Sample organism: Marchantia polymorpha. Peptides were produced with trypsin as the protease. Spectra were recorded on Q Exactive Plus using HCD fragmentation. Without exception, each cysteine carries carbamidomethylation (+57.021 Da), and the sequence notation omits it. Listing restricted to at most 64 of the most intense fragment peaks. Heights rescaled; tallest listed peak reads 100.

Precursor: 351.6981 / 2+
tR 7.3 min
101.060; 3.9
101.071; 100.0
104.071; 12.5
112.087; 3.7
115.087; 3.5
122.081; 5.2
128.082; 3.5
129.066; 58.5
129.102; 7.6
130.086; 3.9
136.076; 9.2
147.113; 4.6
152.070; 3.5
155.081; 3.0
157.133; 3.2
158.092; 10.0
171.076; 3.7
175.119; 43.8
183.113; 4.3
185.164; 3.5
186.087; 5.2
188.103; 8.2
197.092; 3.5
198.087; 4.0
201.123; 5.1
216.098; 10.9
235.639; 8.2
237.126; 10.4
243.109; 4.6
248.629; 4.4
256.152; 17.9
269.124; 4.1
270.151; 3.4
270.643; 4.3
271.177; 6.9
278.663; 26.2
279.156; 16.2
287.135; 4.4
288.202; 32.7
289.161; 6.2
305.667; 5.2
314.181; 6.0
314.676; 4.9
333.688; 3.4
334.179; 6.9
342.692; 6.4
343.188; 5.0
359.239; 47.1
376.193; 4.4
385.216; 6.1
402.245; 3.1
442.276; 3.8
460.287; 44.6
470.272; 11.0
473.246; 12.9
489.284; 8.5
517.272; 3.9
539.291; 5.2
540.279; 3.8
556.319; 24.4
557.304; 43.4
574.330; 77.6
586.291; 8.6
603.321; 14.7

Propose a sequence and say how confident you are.
  GANTALR - 98%

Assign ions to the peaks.
101.071 (a2), 574.330 (y5), 129.066 (b2), 359.239 (y3), 460.287 (y4), 175.119 (y1), 557.304 (y5-NH3), 288.202 (y2), 278.663 (y5-H2O²⁺), 556.319 (y5-H2O), 279.156 (y5-NH3²⁺), 216.098 (internal NT), 158.092 (y1-NH3), 188.103 (internal NT-CO), 271.177 (y2-NH3), 342.692 (precursor-H2O²⁺), 314.181 (y6-H2O²⁺), 186.087 (internal AN), 343.188 (precursor-NH3²⁺), 314.676 (y6-NH3²⁺), 243.109 (b3), 287.135 (internal ANT), 269.124 (internal ANT-H2O), 198.087 (internal NT-H2O), 442.276 (y4-H2O), 112.087 (imm R-NH3)

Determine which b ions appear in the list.
b2 and b3.

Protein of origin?
glutamate--tRNA ligase (AXG93_3217s1490, A0A176VXX8), residues 51 to 57.

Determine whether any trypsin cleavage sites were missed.
No missed sites.

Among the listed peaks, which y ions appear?
y1, y2, y3, y4 and y5.